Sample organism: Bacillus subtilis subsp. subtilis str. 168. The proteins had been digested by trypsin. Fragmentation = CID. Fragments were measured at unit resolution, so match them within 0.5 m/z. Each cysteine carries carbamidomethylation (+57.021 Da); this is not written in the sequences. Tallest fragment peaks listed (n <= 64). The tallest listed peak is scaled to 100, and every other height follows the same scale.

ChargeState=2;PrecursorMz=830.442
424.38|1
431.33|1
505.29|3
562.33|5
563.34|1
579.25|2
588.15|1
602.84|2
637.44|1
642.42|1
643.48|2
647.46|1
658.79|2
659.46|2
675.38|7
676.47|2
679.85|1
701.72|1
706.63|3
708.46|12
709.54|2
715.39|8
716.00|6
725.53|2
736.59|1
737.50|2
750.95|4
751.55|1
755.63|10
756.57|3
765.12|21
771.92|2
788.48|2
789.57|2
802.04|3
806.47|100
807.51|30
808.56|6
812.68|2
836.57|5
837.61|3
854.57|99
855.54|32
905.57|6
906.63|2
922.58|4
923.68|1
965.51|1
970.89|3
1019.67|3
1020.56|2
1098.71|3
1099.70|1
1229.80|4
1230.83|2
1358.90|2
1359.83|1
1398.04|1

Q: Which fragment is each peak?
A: 562.33 -> y5, 806.47 -> y7 +PF, 905.57 -> y8 +V, 755.63 -> b6, 854.57 -> b7 +V, 1098.71 -> b9 +PF, 1229.80 -> b10 +M, 708.46 -> b12++ +EG, 765.12 -> b13++ +L, 836.57 -> b7-H2O, 563.34 -> y5 isotope, 756.57 -> b6 isotope, 807.51 -> y7 isotope, 855.54 -> b7 isotope, 906.63 -> y8 isotope, 1099.70 -> b9 isotope, 1230.83 -> b10 isotope

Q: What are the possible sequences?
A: ELRDQLVPFMEGLL (prob. 0.99)